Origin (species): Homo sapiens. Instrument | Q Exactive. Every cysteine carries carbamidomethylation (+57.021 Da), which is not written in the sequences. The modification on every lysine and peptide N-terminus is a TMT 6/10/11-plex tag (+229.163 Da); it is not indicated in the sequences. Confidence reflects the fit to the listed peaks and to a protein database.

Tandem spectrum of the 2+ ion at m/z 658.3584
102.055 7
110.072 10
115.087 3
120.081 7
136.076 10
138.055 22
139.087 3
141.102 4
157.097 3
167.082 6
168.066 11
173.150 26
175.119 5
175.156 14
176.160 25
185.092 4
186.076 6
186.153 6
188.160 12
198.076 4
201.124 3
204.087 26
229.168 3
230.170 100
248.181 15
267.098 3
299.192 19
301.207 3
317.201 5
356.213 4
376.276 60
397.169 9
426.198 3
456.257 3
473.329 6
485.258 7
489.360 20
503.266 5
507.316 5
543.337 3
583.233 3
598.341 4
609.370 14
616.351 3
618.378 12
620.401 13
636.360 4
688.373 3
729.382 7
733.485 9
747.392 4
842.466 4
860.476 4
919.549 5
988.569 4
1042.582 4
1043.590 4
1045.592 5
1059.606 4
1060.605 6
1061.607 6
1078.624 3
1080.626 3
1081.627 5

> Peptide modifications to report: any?
Affirmative: phosphorylation on S1.

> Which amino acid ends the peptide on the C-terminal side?
Lysine, K.

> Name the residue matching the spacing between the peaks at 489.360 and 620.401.
The difference is 131.041, which corresponds to methionine (M), residue mass 131.040.

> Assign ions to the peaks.
y1 +K 376.276, y2 +I 489.360, y3 +M 620.401, y4 +L 733.485, y6 +GE 919.549, b1 +S[Phospho] 397.169, b3 +GE 583.233, b2-H3PO4 356.213, b3-H3PO4 485.258, b4-H3PO4 598.341, b5-H3PO4 729.382, b6-H3PO4 842.466, a2 426.198, precursor-H3PO4^2 609.370, Imm-E 102.055, intact tag 230.170

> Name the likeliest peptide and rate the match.
S[Phospho]GELMIK, 99%

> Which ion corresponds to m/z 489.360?
The m/z 489.360 peak is y2, meaning the last 2 residues (IK), charge 1+.

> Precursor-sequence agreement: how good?
The theoretical value, m/z 658.3585, yields a relative error of -0.1 ppm.

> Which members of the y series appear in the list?
y1, y2, y3, y4 and y6.

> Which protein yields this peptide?
FYVE and coiled-coil domain-containing protein 1 (FYCO1, Q9BQS8), residues 1343 to 1349.